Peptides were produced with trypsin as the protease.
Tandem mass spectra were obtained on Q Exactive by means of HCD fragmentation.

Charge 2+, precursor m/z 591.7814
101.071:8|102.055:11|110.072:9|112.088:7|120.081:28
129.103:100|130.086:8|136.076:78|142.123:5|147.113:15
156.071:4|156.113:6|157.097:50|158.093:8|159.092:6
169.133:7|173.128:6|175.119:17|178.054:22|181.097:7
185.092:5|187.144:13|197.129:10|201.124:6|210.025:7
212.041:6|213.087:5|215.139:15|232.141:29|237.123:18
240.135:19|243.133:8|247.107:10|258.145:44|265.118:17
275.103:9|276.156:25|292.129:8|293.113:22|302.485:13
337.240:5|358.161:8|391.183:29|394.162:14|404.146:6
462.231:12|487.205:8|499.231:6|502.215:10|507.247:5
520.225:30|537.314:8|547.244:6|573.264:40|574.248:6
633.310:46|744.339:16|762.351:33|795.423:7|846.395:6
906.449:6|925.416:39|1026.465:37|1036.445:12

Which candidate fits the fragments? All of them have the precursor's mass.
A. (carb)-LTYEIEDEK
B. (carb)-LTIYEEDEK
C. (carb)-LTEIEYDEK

(A)

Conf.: very likely, 90%
Marked peaks:
mz,ion
147.11,y1
276.16,y2
391.18,y3
520.23,y4
633.31,y5
762.35,y6
925.42,y7
1026.47,y8
157.10,b1
258.15,b2
1036.45,b8
130.09,y1-NH3
502.22,y4-H2O
744.34,y6-H2O
240.14,b2-H2O
129.10,a1
215.14,internal EI-CO
237.12,internal TY-CO
243.13,internal EI
247.11,internal TY-H2O
265.12,internal TY
275.10,internal YE-H2O
293.11,internal YE
358.16,internal IED
394.16,internal TYE
487.21,internal EIED
507.25,internal TYEI
102.06,Imm-E
136.08,Imm-Y